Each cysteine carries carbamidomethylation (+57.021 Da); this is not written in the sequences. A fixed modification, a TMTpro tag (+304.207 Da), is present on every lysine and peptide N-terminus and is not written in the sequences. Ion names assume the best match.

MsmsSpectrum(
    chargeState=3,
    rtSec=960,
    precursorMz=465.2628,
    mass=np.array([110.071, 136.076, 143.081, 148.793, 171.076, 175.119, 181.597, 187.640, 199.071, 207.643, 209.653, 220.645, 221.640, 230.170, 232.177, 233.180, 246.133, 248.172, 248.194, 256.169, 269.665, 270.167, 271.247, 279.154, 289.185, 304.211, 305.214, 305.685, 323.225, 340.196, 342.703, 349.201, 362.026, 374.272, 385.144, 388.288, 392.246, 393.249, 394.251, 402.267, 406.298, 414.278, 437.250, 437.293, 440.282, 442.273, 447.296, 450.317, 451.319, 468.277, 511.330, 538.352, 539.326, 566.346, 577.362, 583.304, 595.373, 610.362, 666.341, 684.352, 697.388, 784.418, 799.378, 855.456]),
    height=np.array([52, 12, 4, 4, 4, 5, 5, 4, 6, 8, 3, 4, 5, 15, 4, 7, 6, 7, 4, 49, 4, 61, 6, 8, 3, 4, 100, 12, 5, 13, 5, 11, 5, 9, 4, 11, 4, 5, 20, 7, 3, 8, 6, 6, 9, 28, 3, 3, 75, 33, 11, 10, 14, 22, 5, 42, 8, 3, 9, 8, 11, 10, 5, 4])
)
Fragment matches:
ion	m/z
y1	451.319
y2	566.346
y4	784.418
y5	855.456
b1	402.267
b2	539.326
b2²⁺	270.167
b3	610.362
b3²⁺	305.685
b4	697.388
b4²⁺	349.201
b4-H2O²⁺	340.196
a1	374.272
a2	511.330
immonium H	110.071
whole tag	305.214
Interpretation: PHASMDK, probability 0.98
Formula: C48[13C]14H102N12[15N]4O17S
Mass error: -1.1 ppm
Explained intensity: 49%
Bond coverage: 6 of 6
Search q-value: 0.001
Residues the ladder does not order: none

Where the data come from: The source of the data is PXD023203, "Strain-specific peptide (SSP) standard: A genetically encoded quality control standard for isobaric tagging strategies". The biological material was derived from Mus musculus. Sample conditions: material: liver; mixed channels: liver from 8 mouse strains (129S1/SvImJ, A/J, C57BL/6J, CAST/EiJ, NOD/ShiLtJ, NZO/HlLtJ, PWK/PhJ, WSB/EiJ). Protein cleavage by trypsin. MS/MS on Orbitrap Eclipse, fragmentation by HCD.